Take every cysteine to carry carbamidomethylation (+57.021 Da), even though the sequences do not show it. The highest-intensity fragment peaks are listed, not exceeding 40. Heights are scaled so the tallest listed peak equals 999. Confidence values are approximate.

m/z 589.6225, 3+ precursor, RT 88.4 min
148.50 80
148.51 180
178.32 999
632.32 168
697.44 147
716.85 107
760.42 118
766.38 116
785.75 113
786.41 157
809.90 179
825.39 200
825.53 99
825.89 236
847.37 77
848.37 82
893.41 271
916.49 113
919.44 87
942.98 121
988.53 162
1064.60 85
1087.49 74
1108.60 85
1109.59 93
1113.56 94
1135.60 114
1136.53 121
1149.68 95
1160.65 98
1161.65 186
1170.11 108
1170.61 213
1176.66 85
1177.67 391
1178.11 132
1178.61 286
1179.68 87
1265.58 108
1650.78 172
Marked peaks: z7 893.41, z14 2+ iso1 825.89, z14 2+ 825.39, c14 2+ 809.90, z14+H 1650.78, c6 632.32, c9 988.53, z9 1136.53, c7 760.42, c13 2+ 766.38, c10 1135.60, z10 1265.58, c12 2+ 716.85
Top candidate: TDVVAEKDLFHCVSF (confidence 99%)
Modified residues: only the fixed ones
Elemental formula: C79H119N19O25S
Theoretical neutral mass: 1765.8345 Da
Error: +6.3 ppm
Explained intensity: 32%
Bonds covered: 10 of 14
Precursor neutral mass: 1765.846 Da

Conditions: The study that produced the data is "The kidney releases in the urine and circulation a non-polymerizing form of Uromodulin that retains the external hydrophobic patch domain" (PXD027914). Species sampled: Homo sapiens. Sample conditions: method: Orbitrap Fusion Lumos, chymotrypsin digest, EThcD. Proteolysis: chymotrypsin. For these spectra the fragmentation method was EThcD.